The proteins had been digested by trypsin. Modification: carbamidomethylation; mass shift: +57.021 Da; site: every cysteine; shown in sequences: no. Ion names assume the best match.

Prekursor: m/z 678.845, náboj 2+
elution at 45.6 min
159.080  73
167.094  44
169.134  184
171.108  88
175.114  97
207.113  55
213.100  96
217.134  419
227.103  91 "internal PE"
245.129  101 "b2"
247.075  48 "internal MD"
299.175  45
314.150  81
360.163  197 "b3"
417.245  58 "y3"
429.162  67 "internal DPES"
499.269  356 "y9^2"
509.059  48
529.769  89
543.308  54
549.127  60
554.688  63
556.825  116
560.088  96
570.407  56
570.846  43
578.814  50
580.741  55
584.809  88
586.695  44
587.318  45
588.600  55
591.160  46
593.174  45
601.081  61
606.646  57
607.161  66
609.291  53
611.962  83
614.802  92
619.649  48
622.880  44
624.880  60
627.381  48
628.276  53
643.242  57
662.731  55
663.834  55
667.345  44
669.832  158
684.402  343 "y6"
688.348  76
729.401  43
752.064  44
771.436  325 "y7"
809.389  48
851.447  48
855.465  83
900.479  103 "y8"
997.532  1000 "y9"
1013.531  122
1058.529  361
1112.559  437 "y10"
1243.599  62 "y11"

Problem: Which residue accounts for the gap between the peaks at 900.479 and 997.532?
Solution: The peaks are 97.053 apart, matching proline (P) with residue mass 97.053.

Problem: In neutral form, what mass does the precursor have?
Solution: From (m/z − 1.00728) × 2 we get 1355.675 Da.

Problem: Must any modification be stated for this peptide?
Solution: The answer is no.

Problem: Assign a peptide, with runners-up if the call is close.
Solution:
#1 IMDPESPGILER [0.99]

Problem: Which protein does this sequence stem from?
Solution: K Homology domain-containing protein (TGME49_241170, S8FAG1), residues 740 to 751.

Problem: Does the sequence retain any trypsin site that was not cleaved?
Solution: No, none.

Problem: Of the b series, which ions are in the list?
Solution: b2 and b3.